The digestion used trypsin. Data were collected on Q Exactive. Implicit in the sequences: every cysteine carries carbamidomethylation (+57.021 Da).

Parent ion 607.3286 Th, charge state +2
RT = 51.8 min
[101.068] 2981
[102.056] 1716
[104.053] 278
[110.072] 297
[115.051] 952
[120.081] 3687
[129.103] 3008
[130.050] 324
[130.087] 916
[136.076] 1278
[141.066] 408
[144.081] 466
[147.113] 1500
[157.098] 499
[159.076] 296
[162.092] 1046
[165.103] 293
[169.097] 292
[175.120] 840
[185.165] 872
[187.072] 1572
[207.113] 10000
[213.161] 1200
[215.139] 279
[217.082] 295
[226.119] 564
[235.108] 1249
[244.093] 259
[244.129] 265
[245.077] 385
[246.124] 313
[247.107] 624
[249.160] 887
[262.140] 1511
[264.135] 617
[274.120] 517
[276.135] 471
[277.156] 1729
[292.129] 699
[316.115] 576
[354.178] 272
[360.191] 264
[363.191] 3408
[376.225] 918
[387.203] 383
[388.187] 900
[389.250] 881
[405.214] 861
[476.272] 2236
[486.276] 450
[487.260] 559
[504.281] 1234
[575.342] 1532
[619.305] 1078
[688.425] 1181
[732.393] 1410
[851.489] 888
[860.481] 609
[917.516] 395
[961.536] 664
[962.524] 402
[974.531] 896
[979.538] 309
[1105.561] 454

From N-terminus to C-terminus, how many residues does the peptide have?
10 residues long.

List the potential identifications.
{"SFQYIVITDK": 0.99}

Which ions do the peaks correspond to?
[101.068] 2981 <?>
[102.056] 1716 <?>
[104.053] 278 <?>
[110.072] 297 <?>
[115.051] 952 <?>
[120.081] 3687 <Imm-F>
[129.103] 3008 <y1-H2O>
[130.050] 324 <?>
[130.087] 916 <y1-NH3>
[136.076] 1278 <Imm-Y>
[141.066] 408 <?>
[144.081] 466 <?>
[147.113] 1500 <y1>
[157.098] 499 <?>
[159.076] 296 <?>
[162.092] 1046 <?>
[165.103] 293 <?>
[169.097] 292 <?>
[175.120] 840 <?>
[185.165] 872 <int IV-CO>
[187.072] 1572 <?>
[207.113] 10000 <a2>
[213.161] 1200 <int IV>
[215.139] 279 <int IT>
[217.082] 295 <int TD>
[226.119] 564 <?>
[235.108] 1249 <b2>
[244.093] 259 <?>
[244.129] 265 <y2-H2O>
[245.077] 385 <?>
[246.124] 313 <?>
[247.107] 624 <?>
[249.160] 887 <int YI-CO>
[262.140] 1511 <y2>
[264.135] 617 <int QY-CO>
[274.120] 517 <?>
[276.135] 471 <int FQ>
[277.156] 1729 <int YI>
[292.129] 699 <int QY>
[316.115] 576 <?>
[354.178] 272 <?>
[360.191] 264 <?>
[363.191] 3408 <y3>
[376.225] 918 <int YIV>
[387.203] 383 <?>
[388.187] 900 <?>
[389.250] 881 <?>
[405.214] 861 <int QYI>
[476.272] 2236 <y4>
[486.276] 450 <?>
[487.260] 559 <?>
[504.281] 1234 <int QYIV>
[575.342] 1532 <y5>
[619.305] 1078 <?>
[688.425] 1181 <y6>
[732.393] 1410 <?>
[851.489] 888 <y7>
[860.481] 609 <?>
[917.516] 395 <?>
[961.536] 664 <y8-H2O>
[962.524] 402 <y8-NH3>
[974.531] 896 <?>
[979.538] 309 <?>
[1105.561] 454 <?>

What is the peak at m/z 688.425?
m/z 688.425 is due to y6, that is, the last 6 residues (IVITDK), charge 1+.

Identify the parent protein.
peptidylprolyl isomerase (FUT82_09410, A0AAE6ITX9, Treponema phagedenis), residues 199 to 208; it is shared, with other genes numbering 1.

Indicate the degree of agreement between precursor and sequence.
The error is +3.0 ppm relative to the theoretical m/z of 607.3268.

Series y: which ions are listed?
y1, y2, y3, y4, y5, y6 and y7.